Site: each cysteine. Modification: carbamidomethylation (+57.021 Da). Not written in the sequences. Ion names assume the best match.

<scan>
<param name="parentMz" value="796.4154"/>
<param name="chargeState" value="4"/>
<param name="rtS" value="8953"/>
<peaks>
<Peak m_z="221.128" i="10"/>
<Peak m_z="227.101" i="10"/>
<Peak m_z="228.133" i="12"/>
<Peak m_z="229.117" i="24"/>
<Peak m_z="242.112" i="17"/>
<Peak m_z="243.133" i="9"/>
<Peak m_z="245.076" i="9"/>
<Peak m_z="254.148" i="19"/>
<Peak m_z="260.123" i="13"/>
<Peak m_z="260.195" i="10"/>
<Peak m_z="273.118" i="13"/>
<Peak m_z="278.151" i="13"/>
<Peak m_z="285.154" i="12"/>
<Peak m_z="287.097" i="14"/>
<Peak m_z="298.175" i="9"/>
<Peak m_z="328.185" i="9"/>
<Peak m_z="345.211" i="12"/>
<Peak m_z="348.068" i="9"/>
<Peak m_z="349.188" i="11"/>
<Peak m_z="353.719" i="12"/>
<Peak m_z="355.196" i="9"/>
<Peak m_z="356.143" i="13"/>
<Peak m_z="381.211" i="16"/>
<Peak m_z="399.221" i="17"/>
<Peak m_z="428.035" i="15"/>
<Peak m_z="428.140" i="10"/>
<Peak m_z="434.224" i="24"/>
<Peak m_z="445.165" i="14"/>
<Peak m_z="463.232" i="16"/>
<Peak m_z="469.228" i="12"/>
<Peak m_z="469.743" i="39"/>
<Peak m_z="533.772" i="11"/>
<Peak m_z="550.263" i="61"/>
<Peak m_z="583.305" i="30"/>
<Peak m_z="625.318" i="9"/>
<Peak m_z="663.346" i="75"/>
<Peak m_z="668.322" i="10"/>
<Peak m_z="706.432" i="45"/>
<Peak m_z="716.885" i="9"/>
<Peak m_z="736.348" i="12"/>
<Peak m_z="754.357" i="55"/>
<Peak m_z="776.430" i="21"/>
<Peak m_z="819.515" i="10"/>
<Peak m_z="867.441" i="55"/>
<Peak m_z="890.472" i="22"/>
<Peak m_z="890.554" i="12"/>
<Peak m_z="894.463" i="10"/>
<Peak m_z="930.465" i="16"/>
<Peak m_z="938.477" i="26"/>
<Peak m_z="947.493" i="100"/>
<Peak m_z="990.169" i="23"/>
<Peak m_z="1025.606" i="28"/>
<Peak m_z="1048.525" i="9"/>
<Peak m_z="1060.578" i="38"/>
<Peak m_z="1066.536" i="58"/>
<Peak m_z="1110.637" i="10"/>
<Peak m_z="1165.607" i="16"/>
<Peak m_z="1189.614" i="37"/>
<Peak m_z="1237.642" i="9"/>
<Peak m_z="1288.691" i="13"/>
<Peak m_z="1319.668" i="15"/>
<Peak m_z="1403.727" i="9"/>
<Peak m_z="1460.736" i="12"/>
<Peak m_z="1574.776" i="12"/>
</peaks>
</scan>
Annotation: 278.151 y2+ +MK, 349.188 y3+ +A, 463.232 y4+ +N, 550.263 y5+ +S, 663.346 y6+ +I, 776.430 y7+ +I, 890.472 y8+ +N, 947.493 y9+ +G, 1060.578 y10+ +I, 1189.614 y11+ +E, 1288.691 y12+ +V, 1460.736 y14+ +GD, 1574.776 y15+ +N, 298.175 b3+ +PVT, 399.221 b4+ +T, 625.318 b6+ +PE, 754.357 b7+ +E, 867.441 b8+ +I, 938.477 b9+ +A, 1066.536 b10+ +Q, 1165.607 b11+ +V, 930.465 y9-NH3+, 381.211 b4-H2O+, 736.348 b7-H2O+, 1048.525 b10-H2O+, 1319.668 b13-H2O+, 227.101 int(PE), 228.133 int(QV), 229.117 int(VE), 243.133 int(EI), 273.118 int(SAN), 285.154 int(IGN), 287.097 int(NGD), 356.143 int(PEE), 469.228 int(PEEI), 668.322 int(PEEIAQ)
Possible sequences:
  PVTTPEEIAQVATISANGDVEIGNIISNAMK | 99%
Mods: none; Chemical formula: C136H228N36O49S; Monoisotopic mass: 3181.6177 Da; Bonds covered: 21 of 30; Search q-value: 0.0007; Precursor neutral mass: 3181.632 Da; Order not fixed by the main ion series: P1-T3, P5-E6, A12-A16, G18-D19, M30-K31

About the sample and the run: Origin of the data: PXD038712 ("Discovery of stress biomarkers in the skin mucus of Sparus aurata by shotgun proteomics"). This one is from Sparus aurata. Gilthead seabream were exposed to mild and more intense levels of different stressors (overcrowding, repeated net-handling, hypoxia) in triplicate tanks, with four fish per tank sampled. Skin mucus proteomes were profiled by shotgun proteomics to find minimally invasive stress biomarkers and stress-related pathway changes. Recorded for this sample: material: skin mucus; treatment: hypoxia. Digestion of the proteins employed trypsin. Measured on Q Exactive.